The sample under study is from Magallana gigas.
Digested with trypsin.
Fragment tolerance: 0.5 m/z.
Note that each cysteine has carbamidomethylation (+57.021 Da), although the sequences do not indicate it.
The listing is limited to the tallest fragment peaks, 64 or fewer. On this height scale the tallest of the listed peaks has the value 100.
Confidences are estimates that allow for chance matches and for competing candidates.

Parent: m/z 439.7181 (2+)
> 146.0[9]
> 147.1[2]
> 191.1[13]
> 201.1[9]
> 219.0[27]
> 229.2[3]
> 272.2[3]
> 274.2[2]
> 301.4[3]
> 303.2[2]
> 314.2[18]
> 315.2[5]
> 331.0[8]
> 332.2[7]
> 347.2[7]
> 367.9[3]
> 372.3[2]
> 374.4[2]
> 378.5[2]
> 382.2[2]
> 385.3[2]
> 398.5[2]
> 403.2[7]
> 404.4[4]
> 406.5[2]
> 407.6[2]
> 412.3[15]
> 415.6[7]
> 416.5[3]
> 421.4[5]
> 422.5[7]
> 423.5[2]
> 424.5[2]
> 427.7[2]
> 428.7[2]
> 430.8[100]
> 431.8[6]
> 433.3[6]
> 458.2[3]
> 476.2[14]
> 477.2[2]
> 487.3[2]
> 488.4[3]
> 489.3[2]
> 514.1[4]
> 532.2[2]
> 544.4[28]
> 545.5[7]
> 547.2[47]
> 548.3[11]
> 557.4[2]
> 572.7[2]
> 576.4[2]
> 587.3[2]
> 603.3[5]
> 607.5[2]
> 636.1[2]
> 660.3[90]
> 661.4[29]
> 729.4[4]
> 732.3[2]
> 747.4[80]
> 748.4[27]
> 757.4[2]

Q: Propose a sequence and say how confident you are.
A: MSLAEAEK 99%

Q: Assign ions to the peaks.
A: y1 (147.1) | a2 (191.1) | b2-H2O (201.1) | b2 (219.0) | b3-H2O (314.2) | y6²⁺ (331.0) | b3 (332.2) | y3 (347.2) | b4 (403.2) | prec-H2O²⁺ (430.8) | y4-H2O (458.2) | y4 (476.2) | y4 iso1 (477.2) | b5-H2O (514.1) | b5 (532.2) | y5 (547.2) | y5 iso1 (548.3) | b6 (603.3) | y6 (660.3) | y6 iso1 (661.4) | y7-H2O (729.4) | b7 (732.3) | y7 (747.4) | y7 iso1 (748.4)

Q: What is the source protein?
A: Proteasome subunit beta type-4 (CGI_10014715, K1QBG8), residues 200 to 207 (not unique: other genes encoding it, 4).

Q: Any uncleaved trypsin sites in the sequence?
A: Zero missed sites.